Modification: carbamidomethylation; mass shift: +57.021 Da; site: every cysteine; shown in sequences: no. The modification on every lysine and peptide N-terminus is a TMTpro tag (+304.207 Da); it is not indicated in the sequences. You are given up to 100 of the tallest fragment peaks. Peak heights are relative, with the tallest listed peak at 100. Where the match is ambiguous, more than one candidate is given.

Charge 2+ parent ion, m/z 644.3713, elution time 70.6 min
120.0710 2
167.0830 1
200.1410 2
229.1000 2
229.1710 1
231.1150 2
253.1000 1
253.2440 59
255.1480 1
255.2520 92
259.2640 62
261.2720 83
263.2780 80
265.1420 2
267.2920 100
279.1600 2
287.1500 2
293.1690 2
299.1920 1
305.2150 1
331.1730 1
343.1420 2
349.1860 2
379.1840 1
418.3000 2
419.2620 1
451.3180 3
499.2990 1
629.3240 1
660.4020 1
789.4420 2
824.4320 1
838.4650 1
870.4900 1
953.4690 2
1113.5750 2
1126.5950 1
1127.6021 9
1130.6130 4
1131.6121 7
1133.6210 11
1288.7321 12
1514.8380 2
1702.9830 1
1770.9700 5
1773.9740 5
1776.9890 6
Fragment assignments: 255.1480 [y2-17] | 305.2150 [whole tag] | 419.2620 [b1] | 499.2990 [y5] | 660.4020 [b3] | 789.4420 [b4]
Best candidate: NLQEIGGPR
Confidence: highly likely, 90%
Mods: only the fixed ones; Molecular formula: C49[13C]7H95N15[15N]2O17; Calculated monoisotopic mass: 1286.7267 Da; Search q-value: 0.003; Residues the ladder does not order: L2-Q3, I5-R9

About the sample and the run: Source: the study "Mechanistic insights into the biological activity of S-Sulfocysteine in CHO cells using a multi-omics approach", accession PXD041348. Sample species: Cricetulus griseus. Sample details: run type: fraction series; strain: CHO-K1 GS; material: cells; extract: tryptic peptides, high pH reversed-phase fraction; fraction: fraction 2. Proteins were proteolysed with trypsin. Instrument: timsTOF Pro.